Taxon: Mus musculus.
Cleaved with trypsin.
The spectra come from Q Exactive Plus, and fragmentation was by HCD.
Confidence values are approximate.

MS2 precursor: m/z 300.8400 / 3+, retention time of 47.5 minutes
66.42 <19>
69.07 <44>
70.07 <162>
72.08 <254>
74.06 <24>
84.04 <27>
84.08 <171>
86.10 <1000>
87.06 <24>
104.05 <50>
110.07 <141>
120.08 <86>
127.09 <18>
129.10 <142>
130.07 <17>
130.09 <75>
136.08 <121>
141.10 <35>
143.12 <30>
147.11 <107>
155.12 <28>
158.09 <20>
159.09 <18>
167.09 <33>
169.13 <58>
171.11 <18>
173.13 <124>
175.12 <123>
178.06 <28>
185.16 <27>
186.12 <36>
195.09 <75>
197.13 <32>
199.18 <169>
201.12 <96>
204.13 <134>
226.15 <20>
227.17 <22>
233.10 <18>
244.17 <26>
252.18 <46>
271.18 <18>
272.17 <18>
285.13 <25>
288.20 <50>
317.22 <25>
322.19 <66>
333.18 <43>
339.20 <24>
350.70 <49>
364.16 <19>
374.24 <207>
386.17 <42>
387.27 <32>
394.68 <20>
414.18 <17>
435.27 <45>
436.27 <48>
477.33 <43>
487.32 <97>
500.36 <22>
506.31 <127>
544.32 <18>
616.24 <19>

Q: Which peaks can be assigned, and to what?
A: y1 +R (175.12), y2 +I (288.20), y3 +F (435.27), y4 +A (506.31), y5(2+) +H (322.19), y6(2+) +G (350.70), b2 +SL (201.12), y1-NH3 (158.09), y2-NH3 (271.18), a2 (173.13), internal-LG-CO (143.12), internal-GH-CO (167.09), internal-LG (171.11), internal-GH (195.09), imm. L/I (86.10), imm. H (110.07), imm. F (120.08)

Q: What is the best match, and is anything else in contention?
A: SLGHAFIR
Confidence: almost certain, 99%

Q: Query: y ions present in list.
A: y1, y2, y3, y4, y5 and y6.